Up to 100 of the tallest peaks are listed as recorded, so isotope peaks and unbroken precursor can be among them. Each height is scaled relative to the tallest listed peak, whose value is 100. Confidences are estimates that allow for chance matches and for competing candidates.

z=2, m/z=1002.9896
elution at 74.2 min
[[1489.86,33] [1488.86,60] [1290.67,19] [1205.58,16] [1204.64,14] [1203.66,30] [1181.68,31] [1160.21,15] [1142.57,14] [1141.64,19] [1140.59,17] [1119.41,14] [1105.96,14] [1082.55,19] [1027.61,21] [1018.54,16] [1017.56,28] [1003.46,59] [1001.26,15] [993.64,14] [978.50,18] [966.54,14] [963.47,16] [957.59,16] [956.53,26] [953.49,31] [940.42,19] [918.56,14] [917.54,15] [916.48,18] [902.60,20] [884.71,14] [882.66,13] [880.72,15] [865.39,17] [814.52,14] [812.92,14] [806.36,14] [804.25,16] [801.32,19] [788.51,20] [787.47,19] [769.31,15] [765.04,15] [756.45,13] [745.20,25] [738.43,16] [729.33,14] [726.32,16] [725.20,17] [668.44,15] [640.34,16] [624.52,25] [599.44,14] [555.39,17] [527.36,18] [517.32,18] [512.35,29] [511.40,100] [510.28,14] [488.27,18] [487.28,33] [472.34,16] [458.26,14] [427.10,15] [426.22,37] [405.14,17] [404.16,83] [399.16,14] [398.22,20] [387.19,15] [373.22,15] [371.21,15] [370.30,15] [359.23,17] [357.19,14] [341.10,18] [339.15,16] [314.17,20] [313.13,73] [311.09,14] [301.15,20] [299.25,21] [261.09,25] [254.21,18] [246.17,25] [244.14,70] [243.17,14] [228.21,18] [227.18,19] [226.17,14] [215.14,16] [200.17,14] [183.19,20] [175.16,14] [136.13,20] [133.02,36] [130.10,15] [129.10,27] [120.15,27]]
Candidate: DQC[+57.0215]LPTSWTEYLPLGPK (confident)
Mods: carbamidomethylation on C3; Formula: C91H137N21O28S; Monoisotopic mass: 2003.9663 Da; Precursor mass error: -0.8 ppm; Intensity explained: 32%; Bond coverage: 10 of 16; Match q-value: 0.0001; Protein match: Uncharacterized protein (A0A913X6A2); Organism: Exaiptasia diaphana; Precursor neutral mass: 2003.965 Da
Annotated peaks: {"129.10": "y1-18", "136.13": "immonium Y", "226.17": "y2-18 or b2-18", "227.18": "b2-17 or y2-17", "244.14": "b2 or y2", "301.15": "y3", "387.19": "b3-17", "404.16": "b3", "405.14": "b3 13C", "511.40": "y5", "512.35": "y5 13C", "517.32": "b4", "624.52": "y6", "787.47": "y7", "916.48": "y8", "1017.56": "y9", "1018.54": "y9 13C", "1203.66": "y10", "1204.64": "y10 13C", "1290.67": "y11", "1488.86": "y13", "1489.86": "y13 13C"}

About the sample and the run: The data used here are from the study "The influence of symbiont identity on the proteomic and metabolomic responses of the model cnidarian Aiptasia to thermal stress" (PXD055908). This one is from Exaiptasia diaphana. Conditions of this sample: material: host tissue fraction (symbionts removed). Protease: trypsin. Instrument = Orbitrap Fusion Lumos; fragmentation = HCD. MS2 resolution: low (0.5 m/z tolerance).